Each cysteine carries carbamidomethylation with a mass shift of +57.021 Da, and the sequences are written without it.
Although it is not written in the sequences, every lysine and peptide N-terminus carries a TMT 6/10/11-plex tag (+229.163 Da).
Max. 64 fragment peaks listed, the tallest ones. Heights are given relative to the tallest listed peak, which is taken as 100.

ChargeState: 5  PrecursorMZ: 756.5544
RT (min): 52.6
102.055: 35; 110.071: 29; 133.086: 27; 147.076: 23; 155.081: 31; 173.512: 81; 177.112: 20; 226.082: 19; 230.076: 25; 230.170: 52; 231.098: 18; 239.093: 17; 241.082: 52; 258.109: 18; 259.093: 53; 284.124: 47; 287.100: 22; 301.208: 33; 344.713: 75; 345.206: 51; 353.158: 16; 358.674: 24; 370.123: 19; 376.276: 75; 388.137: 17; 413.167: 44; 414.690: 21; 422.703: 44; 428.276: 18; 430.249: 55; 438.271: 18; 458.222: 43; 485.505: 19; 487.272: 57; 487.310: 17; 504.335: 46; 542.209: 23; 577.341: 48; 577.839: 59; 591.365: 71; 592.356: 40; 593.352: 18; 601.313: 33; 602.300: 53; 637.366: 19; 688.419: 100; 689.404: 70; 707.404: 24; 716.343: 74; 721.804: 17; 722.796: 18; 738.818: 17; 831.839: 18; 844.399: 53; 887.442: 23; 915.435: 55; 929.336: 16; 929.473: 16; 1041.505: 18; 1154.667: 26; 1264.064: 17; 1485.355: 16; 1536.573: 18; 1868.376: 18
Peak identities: 376.28 y_1, 504.34 y_2, 591.37 y_3, 688.42 y_4, 344.71 y_4^2, 577.34 y_9^2, 301.21 b_1, 430.25 b_2, 487.27 b_3, 602.30 b_4, 716.34 b_5, 844.40 b_6, 915.44 b_7, 487.31 y_2-NH3, 887.44 a_7, 284.12 int PGE, 287.10 int GN[Deamidated]N, 353.16 int NTH, 370.12 int EEE-H2O, 388.14 int EEE, 413.17 int PGEE, 542.21 int PGEEE, 102.06 Imm-E, 110.07 Imm-H, 230.17 tag ion, 577.84 y_9^2+i
Peptide candidates:
- AEGN[Deamidated]NQAPGEEEEEEEEATNTHPPASLPSQK | 55%
- AEGNN[Deamidated]QAPGEEEEEEEEATNTHPPASLPSQK | 35%
Protein: Chromogranin-A (CHGA, P10645); Location: 163-193; Organism: Homo sapiens

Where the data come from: Species sampled: Homo sapiens. Conditions of this sample: material: pituitary tumour tissue; clinical group: non-functioning pituitary tumour; extract: TiO2 phosphopeptide enrichment; tmt channels: non-invasive/non-recurrent (126), invasive (127, 129), recurrent (130); fraction: bRPLC fraction 4. The digesting enzyme was trypsin. The spectra come from LTQ Orbitrap, and fragmentation was by HCD.